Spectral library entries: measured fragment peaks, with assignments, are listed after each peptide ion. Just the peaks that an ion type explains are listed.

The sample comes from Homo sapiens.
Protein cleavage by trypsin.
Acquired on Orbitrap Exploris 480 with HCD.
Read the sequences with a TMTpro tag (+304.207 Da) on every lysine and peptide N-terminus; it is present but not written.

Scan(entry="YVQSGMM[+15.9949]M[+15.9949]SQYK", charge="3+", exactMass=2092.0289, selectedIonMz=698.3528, mz_values=[136.076, 305.215, 440.282, 451.320, 468.278, 567.346, 614.382, 695.405, 725.415, 782.437, 829.472, 839.458, 942.506, 970.499], intensity_values=[21, 68, 9, 100, 43, 34, 47, 26, 14, 13, 18, 50, 10, 27], ann=["immonium Y", "intact tag", "a1", "y1", "b1", "b2", "y2", "b3", "y3-NH3", "b4", "y4", "b5", "a6", "b6"])
Confidence in the match: high, 90%

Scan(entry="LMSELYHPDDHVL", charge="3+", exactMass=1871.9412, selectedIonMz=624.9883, mz_values=[110.071, 136.076, 209.140, 213.087, 225.098, 231.170, 235.119, 237.135, 253.093, 273.135, 301.130, 305.215, 328.114, 330.167, 352.162, 368.120, 390.304, 418.299, 465.173, 549.339, 564.241, 589.813, 618.359, 636.371, 695.335, 737.418, 747.404, 753.367, 765.414, 850.504, 878.497, 1013.567, 1041.561, 1178.621], intensity_values=[100, 22, 1, 2, 5, 3, 2, 2, 3, 3, 3, 6, 7, 2, 1, 2, 2, 11, 15, 9, 5, 3, 4, 6, 4, 4, 3, 6, 25, 3, 18, 3, 11, 2], ann=["immonium H", "immonium Y", "int. HV-CO", "int. PD", "int. DH-CO", "y2", "int. HP", "int. HV", "int. DH", "int. YH-CO", "int. YH", "intact tag", "int. PDD", "int. SEL", "int. DHV", "int. DDH", "a1", "b1", "int. HPDD", "b2", "int. PDDHV", "b7++", "b3-H2O", "b3", "y6", "a4", "b4-H2O", "b10++", "b4", "a5", "b5", "a6", "b6", "b7"])
Confidence in the match: very high, 99%

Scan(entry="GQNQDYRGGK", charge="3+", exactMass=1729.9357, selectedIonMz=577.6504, mz_values=[112.087, 136.076, 305.215, 362.236, 434.254, 442.767, 451.319, 490.295, 565.363, 604.338, 621.334, 847.423, 867.501, 884.530], intensity_values=[21, 49, 46, 21, 12, 100, 18, 21, 21, 18, 13, 30, 12, 11], ann=["immonium R-NH3", "immonium Y", "intact tag", "b1", "y5-NH3++", "y5++", "y1", "b2", "y3", "b3", "y8++", "b5", "y5-NH3", "y5"])
Confidence in the match: very high, 99%

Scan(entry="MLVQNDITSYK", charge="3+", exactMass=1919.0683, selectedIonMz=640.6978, mz_values=[136.076, 305.214, 436.255, 451.320, 549.339, 614.382, 620.416, 648.409, 701.416, 776.464, 802.461, 1005.538], intensity_values=[69, 79, 54, 100, 96, 21, 11, 45, 20, 11, 14, 11], ann=["immonium Y", "intact tag", "b1", "y1", "b2", "y2", "a3", "b3", "y3", "b4", "y4", "b6"])
Confidence in the match: very high, 99%

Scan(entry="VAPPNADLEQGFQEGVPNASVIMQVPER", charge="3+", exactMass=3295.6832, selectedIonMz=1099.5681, mz_values=[120.081, 175.119, 199.108, 212.103, 227.103, 240.098, 258.109, 276.135, 283.141, 305.215, 309.157, 315.131, 376.289, 380.194, 384.188, 401.215, 404.283, 469.241, 475.320, 495.220, 500.283, 572.372, 582.324, 759.383, 783.471, 872.466, 969.532, 1058.569, 1082.620, 1129.605, 1211.658, 1339.721, 1340.700, 1496.794], intensity_values=[26, 26, 6, 22, 13, 8, 10, 9, 20, 19, 7, 10, 12, 5, 12, 38, 48, 7, 89, 28, 11, 8, 7, 13, 6, 15, 34, 9, 14, 8, 13, 6, 100, 9], ann=["immonium F", "y1", "int. PE-CO", "int. PN", "int. PE", "int. EQ-H2O", "int. EQ", "int. FQ", "int. PNA", "intact tag", "int. PPN", "int. EQG", "a1", "y6++", "y3-NH3", "y3", "b1", "int. PNASV", "b2", "int. PPNAD", "y4", "b3", "int. PNASVI", "y6", "b5", "y7", "b7", "y9", "b8", "y10", "b9", "b10", "y12", "y14"])
Confidence in the match: very high, 99%